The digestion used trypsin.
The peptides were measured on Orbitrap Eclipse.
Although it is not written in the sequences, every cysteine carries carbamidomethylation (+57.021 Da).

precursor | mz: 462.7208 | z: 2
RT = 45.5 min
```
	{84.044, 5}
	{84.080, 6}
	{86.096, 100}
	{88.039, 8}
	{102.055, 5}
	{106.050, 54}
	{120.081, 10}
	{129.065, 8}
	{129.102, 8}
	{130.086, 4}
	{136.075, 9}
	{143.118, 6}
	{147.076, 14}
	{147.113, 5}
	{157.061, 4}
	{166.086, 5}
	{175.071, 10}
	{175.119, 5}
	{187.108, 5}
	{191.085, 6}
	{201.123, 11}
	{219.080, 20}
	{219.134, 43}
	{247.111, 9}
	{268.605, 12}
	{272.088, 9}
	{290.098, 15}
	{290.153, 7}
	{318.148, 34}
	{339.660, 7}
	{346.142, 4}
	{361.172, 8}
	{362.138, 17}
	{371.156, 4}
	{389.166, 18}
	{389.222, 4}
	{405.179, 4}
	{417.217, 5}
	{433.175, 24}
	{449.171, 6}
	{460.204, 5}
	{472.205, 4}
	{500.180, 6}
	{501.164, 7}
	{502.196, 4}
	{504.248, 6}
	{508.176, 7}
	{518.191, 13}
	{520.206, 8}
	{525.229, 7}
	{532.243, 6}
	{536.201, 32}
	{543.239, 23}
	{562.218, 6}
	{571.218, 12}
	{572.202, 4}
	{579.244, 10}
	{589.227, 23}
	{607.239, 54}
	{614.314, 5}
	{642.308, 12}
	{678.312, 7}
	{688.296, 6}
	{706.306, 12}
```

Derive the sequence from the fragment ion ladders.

The precursor at m/z 462.7208 with charge 2+ has a neutral mass of 923.427 Da.

The b series is read from the N-terminus and starts from a proton (1.007):
b2 175.071: +174.064 = tentatively S + S
b3 290.098: +115.027 = D
b4 389.166: +99.068 = V
b5 536.201: +147.035 = M(+15.99)
b6 607.239: +71.038 = A
b7 706.306: +99.067 = V
Spacing between the final b ion and MH+ minus water: 200.12 = a gap (could be L/I + S, or T + V, in either order)

That gives (174.064 Da)DVM[Oxidation]AV(200.12 Da); these steps do not settle the rest.

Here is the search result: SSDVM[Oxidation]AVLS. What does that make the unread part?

The gap of 174.064 is SS, calculated 174.064.
The gap of 200.12 is LS, calculated 200.116.
Whole peptide: calculated 923.427 Da, measured 923.427.

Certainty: secure
Peaks accounted for: imm L/I at 86.096, y(1)-18 at 88.039, y(1) at 106.050, a(2) at 147.076, b(2)-18 at 157.061, b(2) at 175.071, int(M[Oxidation]A-28) at 191.085, y(2)-18 at 201.123, int(M[Oxidation]A) at 219.080, y(2) at 219.134, int(VM[Oxidation]) at 247.111, b(3)-18 at 272.088, b(3) at 290.098, int(VM[Oxidation]A) at 318.148, a(4) at 361.172, int(DVM[Oxidation]) at 362.138, b(4)-18 at 371.156, b(4) at 389.166, int(VM[Oxidation]AV) at 417.217, int(DVM[Oxidation]A) at 433.175, int(SDVM[Oxidation]) at 449.171, b(5)-64 at 472.205, b(5)-18 at 518.191, b(5) at 536.201, b(6)-64 at 543.239, a(6) at 579.244, b(6)-18 at 589.227, b(6) at 607.239, b(7)-64 at 642.308, a(7) at 678.312, b(7)-18 at 688.296, b(7) at 706.306